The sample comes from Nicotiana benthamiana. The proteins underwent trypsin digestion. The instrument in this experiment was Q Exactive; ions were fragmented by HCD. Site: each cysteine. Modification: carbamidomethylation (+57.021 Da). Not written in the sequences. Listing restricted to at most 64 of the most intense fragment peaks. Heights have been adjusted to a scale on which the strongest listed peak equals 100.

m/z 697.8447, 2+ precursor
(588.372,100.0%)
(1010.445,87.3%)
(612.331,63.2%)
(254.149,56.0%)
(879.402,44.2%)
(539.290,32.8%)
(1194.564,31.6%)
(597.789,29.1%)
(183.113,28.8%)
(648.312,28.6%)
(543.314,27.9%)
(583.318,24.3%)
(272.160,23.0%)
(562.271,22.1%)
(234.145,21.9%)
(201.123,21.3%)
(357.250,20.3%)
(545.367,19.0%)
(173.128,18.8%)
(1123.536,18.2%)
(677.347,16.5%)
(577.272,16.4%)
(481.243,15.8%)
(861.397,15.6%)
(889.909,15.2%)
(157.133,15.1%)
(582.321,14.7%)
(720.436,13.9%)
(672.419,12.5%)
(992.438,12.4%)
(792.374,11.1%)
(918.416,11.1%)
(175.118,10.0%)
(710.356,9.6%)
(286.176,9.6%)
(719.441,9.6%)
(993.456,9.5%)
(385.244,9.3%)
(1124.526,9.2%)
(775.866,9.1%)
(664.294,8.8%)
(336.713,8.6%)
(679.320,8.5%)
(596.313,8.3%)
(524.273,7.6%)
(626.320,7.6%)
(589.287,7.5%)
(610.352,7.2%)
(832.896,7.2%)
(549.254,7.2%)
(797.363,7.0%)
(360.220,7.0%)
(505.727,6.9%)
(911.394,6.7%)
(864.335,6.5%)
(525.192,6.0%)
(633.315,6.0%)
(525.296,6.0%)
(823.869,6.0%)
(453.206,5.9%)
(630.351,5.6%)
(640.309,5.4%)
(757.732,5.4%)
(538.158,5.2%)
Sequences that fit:
1. VTAIMSDKGEESK: 0.99
Theoretical neutral mass: 1393.6759 Da | Intensity explained: 48% | Bonds covered: 9 of 12 | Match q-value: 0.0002 | Precursor neutral mass: 1393.675 Da | Order taken from the database: G9-E11, S12-K13
Annotated peaks:
  234.145 y2
  549.254 y5
  677.347 y6
  792.374 y7
  879.402 y8
  1010.445 y9
  505.727 y9²⁺
  1123.536 y10
  562.271 y10²⁺
  1194.564 y11
  597.789 y11²⁺
  648.312 y12²⁺
  201.123 b2
  272.160 b3
  385.244 b4
  861.397 y8-H2O
  992.438 y9-H2O
  183.113 b2-H2O
  254.149 b3-H2O
  173.128 a2
  357.250 a4
  286.176 int TAI